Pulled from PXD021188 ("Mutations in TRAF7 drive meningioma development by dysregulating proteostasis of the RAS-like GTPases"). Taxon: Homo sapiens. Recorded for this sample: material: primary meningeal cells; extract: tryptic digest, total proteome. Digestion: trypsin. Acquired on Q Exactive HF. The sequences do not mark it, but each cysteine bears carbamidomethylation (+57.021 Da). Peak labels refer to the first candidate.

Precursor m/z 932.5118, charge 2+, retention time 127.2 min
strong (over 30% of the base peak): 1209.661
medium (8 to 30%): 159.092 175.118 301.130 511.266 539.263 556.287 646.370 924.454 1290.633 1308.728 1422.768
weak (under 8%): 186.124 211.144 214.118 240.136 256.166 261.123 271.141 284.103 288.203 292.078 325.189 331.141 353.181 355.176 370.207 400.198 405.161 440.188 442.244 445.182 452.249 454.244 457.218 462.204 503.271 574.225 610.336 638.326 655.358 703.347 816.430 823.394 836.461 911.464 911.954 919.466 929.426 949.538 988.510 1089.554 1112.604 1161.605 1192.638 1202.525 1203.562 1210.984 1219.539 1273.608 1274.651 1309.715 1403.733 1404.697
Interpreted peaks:
- 175.118: y1 +R
- 288.203: y2 +I
- 836.461: y7
- 949.538: y8 +I
- 1112.604: y9 +Y
- 1209.661: y10 +P
- 1308.728: y11 +V
- 1422.768: y12 +N
- 256.166: b3 +VGV
- 442.244: b4 +W
- 556.287: b5 +N
- 655.358: b6 +V
- 1192.638: y10-NH3
- 539.263: b5-NH3
- 638.326: b6-NH3
- 186.124: internal-NV-CO
- 214.118: internal-NV
- 261.123: internal-PY
- 301.130: internal-WN
- 400.198: internal-VWN
- 457.218: internal-GVWN
- 159.092: imm(W)
Assignment: VGVWNVPYISQAYVIR, 99%
Modifications: none; Chemical formula: C89H134N22O22; Monoisotopic mass: 1863.0043 Da; Mass error: +2.5 ppm; Share of listed intensity explained: 57%; Backbone bonds with an ion: 9 of 15; Source protein: Multifunctional procollagen lysine hydroxylase and glycosyltransferase LH3 (PLOD3, O60568); Position in protein: 453-468; Organism: Homo sapiens; Measured neutral mass: 1863.009 Da